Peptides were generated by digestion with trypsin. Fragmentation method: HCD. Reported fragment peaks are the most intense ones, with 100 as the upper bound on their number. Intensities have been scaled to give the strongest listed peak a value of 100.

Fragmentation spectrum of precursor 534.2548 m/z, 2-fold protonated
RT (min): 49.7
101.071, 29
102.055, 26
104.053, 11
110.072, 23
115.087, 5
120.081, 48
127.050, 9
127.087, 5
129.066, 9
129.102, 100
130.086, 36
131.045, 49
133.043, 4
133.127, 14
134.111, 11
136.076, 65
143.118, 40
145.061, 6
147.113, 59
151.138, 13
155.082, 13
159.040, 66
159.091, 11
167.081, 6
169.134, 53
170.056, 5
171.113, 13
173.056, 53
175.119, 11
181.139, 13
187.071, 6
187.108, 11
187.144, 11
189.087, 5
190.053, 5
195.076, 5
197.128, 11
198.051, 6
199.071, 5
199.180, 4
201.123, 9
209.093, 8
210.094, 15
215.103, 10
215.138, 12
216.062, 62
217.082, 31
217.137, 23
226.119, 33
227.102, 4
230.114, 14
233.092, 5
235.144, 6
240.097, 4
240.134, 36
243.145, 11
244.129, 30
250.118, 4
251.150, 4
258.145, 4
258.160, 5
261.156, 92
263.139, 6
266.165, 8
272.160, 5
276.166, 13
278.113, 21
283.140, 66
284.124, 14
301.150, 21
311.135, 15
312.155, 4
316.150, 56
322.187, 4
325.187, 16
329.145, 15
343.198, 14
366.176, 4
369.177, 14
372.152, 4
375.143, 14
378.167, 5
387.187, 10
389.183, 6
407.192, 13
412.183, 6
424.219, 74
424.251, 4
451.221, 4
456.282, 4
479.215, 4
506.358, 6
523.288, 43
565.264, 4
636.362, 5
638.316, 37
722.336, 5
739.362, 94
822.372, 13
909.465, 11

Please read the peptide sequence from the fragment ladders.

Since the precursor at m/z 534.2548 has charge 2+, its neutral mass is 1066.495 Da.

Starting from water plus a proton (19.018), the y series reads from the C-terminus:
y1 147.113: +128.095 = K
y2 261.156: +114.043 = N
y3 424.219: +163.063 = Y
y4 523.288: +99.069 = V
y5 638.316: +115.028 = D
y6 739.362: +101.046 = T
y8 909.465: +170.103 = perhaps A + V, or G + L/I (order unknown)
The whole peptide (MH+) lies 158.04 above the last y ion, matching D with the terminal +43.01

Here is the b series, read from the N-terminus and starting from a proton (1.007):
b1 159.040: +158.033 = D with the terminal +43.01
b2 216.062: +57.022 = G
b3 329.145: +113.083 = L/I

Peptide match (carb)-DGLTDVYNK; calc. mass 1066.493 Da. The steps do not tell L from I, so the letters chosen there are not shown by the ladders.

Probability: 0.99
Assigned peaks: 129.102 -> y1-H2O | 130.086 -> y1-NH3 | 131.045 -> a1 | 136.076 -> imm Y | 143.118 -> GL-CO internal | 147.113 -> y1 | 159.040 -> b1 | 171.113 -> GL internal | 187.108 -> DV-CO internal | 187.144 -> LT-CO internal | 189.087 -> TD-CO internal | 197.128 -> LT-H2O internal | 198.051 -> b2-H2O | 199.071 -> TD-H2O internal | 215.103 -> DV internal | 215.138 -> LT internal | 216.062 -> b2 | 217.082 -> TD internal | 235.144 -> VY-CO internal | 243.145 -> y2-H2O | 244.129 -> y2-NH3 | 250.118 -> YN-CO internal | 261.156 -> y2 | 263.139 -> VY internal | 272.160 -> GLT internal | 278.113 -> YN internal | 301.150 -> a3 | 311.135 -> b3-H2O | 316.150 -> TDV internal | 329.145 -> b3 | 378.167 -> DVY internal | 387.187 -> GLTD internal | 407.192 -> y3-NH3 | 412.183 -> b4-H2O | 424.219 -> y3 | 479.215 -> TDVY internal | 523.288 -> y4 | 638.316 -> y5 | 722.336 -> y6-NH3 | 739.362 -> y6 | 909.465 -> y8